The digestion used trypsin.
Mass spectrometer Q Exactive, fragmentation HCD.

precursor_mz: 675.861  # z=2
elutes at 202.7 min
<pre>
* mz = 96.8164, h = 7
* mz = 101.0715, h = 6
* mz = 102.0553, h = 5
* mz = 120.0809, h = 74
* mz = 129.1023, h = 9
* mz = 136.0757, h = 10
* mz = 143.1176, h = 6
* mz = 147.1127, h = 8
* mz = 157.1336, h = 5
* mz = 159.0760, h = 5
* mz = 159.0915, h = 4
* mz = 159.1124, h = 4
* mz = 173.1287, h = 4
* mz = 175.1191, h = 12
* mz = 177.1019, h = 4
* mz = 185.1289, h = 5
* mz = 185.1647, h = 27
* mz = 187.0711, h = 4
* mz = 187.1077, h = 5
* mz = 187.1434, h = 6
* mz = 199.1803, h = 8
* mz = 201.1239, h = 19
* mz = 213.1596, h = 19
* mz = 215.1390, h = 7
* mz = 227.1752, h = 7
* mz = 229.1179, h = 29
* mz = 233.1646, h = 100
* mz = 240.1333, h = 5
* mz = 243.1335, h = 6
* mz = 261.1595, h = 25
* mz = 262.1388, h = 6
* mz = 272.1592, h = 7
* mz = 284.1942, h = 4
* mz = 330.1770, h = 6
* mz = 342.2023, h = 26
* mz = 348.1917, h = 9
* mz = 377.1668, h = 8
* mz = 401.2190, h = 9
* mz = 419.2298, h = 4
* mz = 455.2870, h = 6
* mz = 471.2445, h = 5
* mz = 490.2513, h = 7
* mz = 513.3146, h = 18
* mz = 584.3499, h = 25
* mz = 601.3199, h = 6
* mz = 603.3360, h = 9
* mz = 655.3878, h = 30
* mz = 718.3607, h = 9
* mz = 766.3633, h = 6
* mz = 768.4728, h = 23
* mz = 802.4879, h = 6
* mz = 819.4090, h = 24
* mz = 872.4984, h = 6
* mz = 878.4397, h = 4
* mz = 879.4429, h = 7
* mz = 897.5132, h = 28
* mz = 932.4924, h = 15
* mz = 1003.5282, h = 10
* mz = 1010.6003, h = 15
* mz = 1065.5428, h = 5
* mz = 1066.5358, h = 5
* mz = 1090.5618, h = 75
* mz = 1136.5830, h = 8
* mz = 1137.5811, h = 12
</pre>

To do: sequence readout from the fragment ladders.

At charge 2+, a precursor m/z of 675.861 gives a neutral mass of 1349.707 Da.

With water plus a proton (19.018) as the starting point, the y ladder from the C-terminus reads:
y1 147.1127: +128.0949 = K
y2 262.1388: +115.0261 = D
y3 377.1668: +115.0280 = D
y4 490.2513: +113.0845 = L/I
y5 603.3360: +113.0847 = L/I
y6 718.3607: +115.0247 = D
y7 819.4090: +101.0483 = T
y8 932.4924: +113.0834 = L/I
y9 1003.5282: +71.0358 = A
y10 1090.5618: +87.0336 = S
From the last y ion to the intact peptide (MH+): 260.15 = tentatively F + L/I, order unknown

b-ion ladder, read starting at the N-terminus, from a single proton (1.007):
b2 261.1595: +260.1522 = tentatively F + L/I, order unknown
b3 348.1917: +87.0322 = S
b4 419.2298: +71.0381 = A

Combined: [gap 260.1522]SALTDLLDDK. These steps give only the mass of each gap. Leu and Ile weigh the same, so both are written L.

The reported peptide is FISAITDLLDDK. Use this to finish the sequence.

260.1522 Da is FI, whose residues add up to 260.152.
Calculated mass 1349.708 Da; observed 1349.707 Da.

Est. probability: 99%
What each peak is: [(120.08, "imm F"), (129.10, "y1-H2O"), (147.11, "y1"), (157.13, "internal AI-CO"), (159.08, "internal SA"), (173.13, "internal IS-CO"), (185.13, "internal AI"), (187.14, "internal IT-CO"), (199.18, "internal LL-CO"), (201.12, "internal IS"), (215.14, "internal IT"), (227.18, "internal LL"), (229.12, "internal DL"), (233.16, "a2"), (261.16, "b2"), (262.14, "y2"), (272.16, "internal ISA"), (330.18, "b3-H2O"), (342.20, "internal DLL"), (348.19, "b3"), (377.17, "y3"), (401.22, "b4-H2O"), (419.23, "b4"), (490.25, "y4"), (603.34, "y5"), (718.36, "y6"), (819.41, "y7"), (932.49, "y8"), (1003.53, "y9"), (1090.56, "y10")]